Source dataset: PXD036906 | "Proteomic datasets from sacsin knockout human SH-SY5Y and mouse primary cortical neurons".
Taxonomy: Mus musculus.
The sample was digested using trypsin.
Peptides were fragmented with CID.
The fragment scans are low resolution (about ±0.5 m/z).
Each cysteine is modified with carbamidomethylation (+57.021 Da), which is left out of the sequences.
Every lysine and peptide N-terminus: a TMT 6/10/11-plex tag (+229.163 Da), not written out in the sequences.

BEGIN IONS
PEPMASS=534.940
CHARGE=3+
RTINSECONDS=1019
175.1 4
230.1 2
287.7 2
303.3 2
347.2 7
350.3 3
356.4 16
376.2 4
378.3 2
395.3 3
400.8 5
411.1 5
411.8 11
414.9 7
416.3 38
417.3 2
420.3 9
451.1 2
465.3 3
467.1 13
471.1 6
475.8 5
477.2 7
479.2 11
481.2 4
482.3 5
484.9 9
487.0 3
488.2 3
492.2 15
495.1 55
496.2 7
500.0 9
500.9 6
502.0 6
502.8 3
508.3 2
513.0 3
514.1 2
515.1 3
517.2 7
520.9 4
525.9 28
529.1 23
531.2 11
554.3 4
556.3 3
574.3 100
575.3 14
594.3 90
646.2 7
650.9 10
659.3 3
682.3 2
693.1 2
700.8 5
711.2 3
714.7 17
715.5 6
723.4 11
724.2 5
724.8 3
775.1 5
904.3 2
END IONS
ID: RGQQEEDDLQR
Assignment confidence: 99%
Not ruled out: none close
Molecular formula: C61[13C]4H108N21[15N]O25
Calculated monoisotopic mass: 1601.7961 Da
Share of listed intensity explained: 34%
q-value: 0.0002
From protein: Ankyrin repeat domain-containing protein 13D (Ankrd13d, Q6PD24)
Location: 586-596
Measured neutral mass: 1601.798 Da
Residues the ladder does not order: R1-Q4
Ion assignments: 594.3: b8²⁺ | 416.3: y3 | 529.1: p-H2O³⁺ | 714.7: b10²⁺ | 531.2: y4 | 479.2: b6²⁺ | 650.9: b9²⁺ | 646.2: y5 | 775.1: y6 | 175.1: y1 | 554.3: b3-NH3 | 904.3: y7 | 417.3: y3 13C | 682.3: b4-NH3